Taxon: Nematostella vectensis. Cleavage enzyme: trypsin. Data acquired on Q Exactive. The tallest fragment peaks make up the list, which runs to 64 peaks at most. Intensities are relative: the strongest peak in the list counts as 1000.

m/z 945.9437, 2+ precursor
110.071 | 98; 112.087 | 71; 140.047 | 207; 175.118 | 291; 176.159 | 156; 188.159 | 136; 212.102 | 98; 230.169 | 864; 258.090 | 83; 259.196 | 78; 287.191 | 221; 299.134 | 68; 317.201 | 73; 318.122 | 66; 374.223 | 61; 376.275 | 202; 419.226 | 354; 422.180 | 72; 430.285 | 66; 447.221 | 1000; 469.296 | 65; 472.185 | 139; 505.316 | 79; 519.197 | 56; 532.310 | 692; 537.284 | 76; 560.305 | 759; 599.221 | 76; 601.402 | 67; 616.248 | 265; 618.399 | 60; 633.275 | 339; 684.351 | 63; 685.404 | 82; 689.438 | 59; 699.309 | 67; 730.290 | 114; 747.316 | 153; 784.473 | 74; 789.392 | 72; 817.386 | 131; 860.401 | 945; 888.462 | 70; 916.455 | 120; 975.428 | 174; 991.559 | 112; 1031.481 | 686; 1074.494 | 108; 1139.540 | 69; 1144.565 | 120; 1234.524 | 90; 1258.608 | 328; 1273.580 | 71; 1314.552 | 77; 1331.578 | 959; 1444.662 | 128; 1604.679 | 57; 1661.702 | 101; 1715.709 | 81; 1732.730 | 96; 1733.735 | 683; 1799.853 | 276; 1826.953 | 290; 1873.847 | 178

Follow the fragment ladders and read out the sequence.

Since the precursor at m/z 945.9437 has charge 2+, its neutral mass is 1889.873 Da.

y series, read from the C-terminus, beginning at water plus a proton (19.018):
y1 175.118: +156.100 = R
y3 422.180: +247.062 = possibly C(+57.02) + S
y5 633.275: +211.095 = possibly N + P
y6 747.316: +114.041 = N
y7 860.401: +113.085 = L/I
y8 975.428: +115.027 = D
y9 1074.494: +99.066 = V
y10 1234.524: +160.030 = C(+57.02)
y11 1331.578: +97.054 = P
y12 1444.662: +113.084 = L/I
y13 1604.679: +160.017 = C(+57.02)
From the last y ion to the intact peptide (MH+): 286.20 = G with the terminal +229.16

We read the b series from the N-terminus, starting from a proton (1.007):
b1 287.191: +286.184 = G with the terminal +229.16
b2 447.221: +160.030 = C(+57.02)
b3 560.305: +113.084 = L/I
b5 817.386: +257.081 = possibly C(+57.02) + P
b6 916.455: +99.069 = V
b7 1031.481: +115.026 = D
b8 1144.565: +113.084 = L/I
b9 1258.608: +114.043 = N

What the steps support is [+229.1629]-GC[+57.0215]LPC[+57.0215]VDLN<gap 211.095><gap 247.062>R; they leave the rest open. Mass does not tell L from I, so L stands for either.

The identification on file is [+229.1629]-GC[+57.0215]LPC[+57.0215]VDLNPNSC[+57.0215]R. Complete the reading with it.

- PN: calculated 211.096, observed 211.095
- SC[+57.0215]: calculated 247.063, observed 247.062
Total: 1889.875 Da calculated, 1889.873 Da from the precursor.

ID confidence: confident, 99%
Peak labels:
  112.09 immonium R-NH3
  175.12 y1
  212.10 NP internal
  230.17 intact tag
  258.09 PC[+57.0215] internal
  259.20 a1
  287.19 b1
  299.13 PNS internal
  318.12 y2-NH3
  419.23 a2
  422.18 y3
  447.22 b2
  472.19 PC[+57.0215]VD internal
  519.20 y4-NH3
  532.31 a3
  560.31 b3
  616.25 y5-NH3
  633.28 y5
  699.31 PC[+57.0215]VDLN internal
  730.29 y6-NH3
  747.32 y6
  789.39 a5
  817.39 b5
  860.40 y7
  888.46 a6
  916.46 b6
  975.43 y8
  1031.48 b7
  1074.49 y9
  1144.57 b8
  1234.52 y10
  1258.61 b9
  1314.55 y11-NH3
  1331.58 y11
  1444.66 y12
  1604.68 y13